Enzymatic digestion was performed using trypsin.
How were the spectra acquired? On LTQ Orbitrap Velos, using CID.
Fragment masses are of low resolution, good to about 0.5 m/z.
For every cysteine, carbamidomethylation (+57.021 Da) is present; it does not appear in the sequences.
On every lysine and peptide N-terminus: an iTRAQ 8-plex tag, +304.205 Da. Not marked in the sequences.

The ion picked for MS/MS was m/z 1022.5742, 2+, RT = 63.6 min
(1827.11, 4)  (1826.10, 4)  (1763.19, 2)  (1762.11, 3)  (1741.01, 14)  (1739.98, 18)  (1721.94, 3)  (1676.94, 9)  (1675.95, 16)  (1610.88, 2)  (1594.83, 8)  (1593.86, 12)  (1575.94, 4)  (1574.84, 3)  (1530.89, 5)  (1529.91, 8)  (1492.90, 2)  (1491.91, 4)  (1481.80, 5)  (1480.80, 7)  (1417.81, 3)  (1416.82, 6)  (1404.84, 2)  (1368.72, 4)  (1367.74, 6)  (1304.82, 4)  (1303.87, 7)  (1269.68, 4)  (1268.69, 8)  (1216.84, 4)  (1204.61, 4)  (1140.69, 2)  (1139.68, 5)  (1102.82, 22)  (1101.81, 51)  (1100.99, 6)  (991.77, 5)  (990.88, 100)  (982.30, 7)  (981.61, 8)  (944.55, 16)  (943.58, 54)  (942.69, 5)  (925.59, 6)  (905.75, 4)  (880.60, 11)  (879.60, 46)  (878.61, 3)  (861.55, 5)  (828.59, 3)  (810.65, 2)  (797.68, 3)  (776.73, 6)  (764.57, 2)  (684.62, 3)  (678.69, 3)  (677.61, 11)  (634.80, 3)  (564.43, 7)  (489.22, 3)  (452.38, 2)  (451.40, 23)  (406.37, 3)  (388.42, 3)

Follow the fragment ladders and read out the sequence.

A precursor at m/z 1022.5742 with charge 2+ means a neutral mass of 2043.134 Da.

y series, C-terminal residue first, counted from water plus a proton (19.018):
y1 451.40: +432.38 = K(+304.21)
y2 564.43: +113.03 = L/I
y3 677.61: +113.18 = L/I
y4 776.73: +99.12 = V
y5 905.75: +129.02 = E
y7 1101.81: +196.06 = possibly P + V (order not shown)
y8 1216.84: +115.03 = D
y9 1303.87: +87.03 = S
y10 1404.84: +100.97 = T
y11 1491.91: +87.07 = S
The gap from the last y ion to the whole peptide (MH+) is 552.23, which corresponds to possibly F + T, or M(+15.99) + T, after taking off the terminal +304.21 (order not shown)

From the N-terminus, the b series, with one proton (1.007) as its origin:
b1 406.37: +405.36 = T with the terminal +304.21
b(n) 828.59: +422.22 = residues not identified by this step
b(n) 943.58: +114.99 = D
b(n) 1139.68: +196.10 = possibly P + V (order not shown)
b(n) 1268.69: +129.01 = E
b(n) 1367.74: +99.05 = V
b(n) 1480.80: +113.06 = L/I
b(n) 1593.86: +113.06 = L/I
Subtracting water and the last b ion from MH+: 432.27 = K(+304.21)

Joining the ladders at b 406.37 and y 1491.91: 146.87 = perhaps F, or M(+15.99)

Combined: T[146.87 Da]STSD[196.10 Da]EVLLK. These steps give only the mass of each gap. I and L are not distinguished.

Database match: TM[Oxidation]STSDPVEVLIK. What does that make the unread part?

- M[Oxidation]: calculated 147.035, observed 146.87
- PV: calculated 196.121, observed 196.10
Whole peptide: calculated 2043.138 Da, measured 2043.134.

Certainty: almost certain
Peak annotations: 406.37 [b1]; 451.40 [y1]; 452.38 [y1 13C]; 564.43 [y2]; 677.61 [y3]; 678.69 [y3 13C]; 776.73 [y4]; 828.59 [b5]; 905.75 [y5]; 925.59 [b6-18]; 943.58 [b6]; 944.55 [b6 13C]; 1101.81 [y7]; 1102.82 [y7 13C]; 1139.68 [b8]; 1140.69 [b8 13C]; 1216.84 [y8]; 1268.69 [b9]; 1269.68 [b9 13C]; 1303.87 [y9]; 1304.82 [y9 13C]; 1367.74 [b10]; 1368.72 [b10 13C]; 1404.84 [y10]; 1480.80 [b11]; 1481.80 [b11 13C]; 1491.91 [y11]; 1492.90 [y11 13C]; 1575.94 [b12-18]; 1593.86 [b12]; 1594.83 [b12 13C]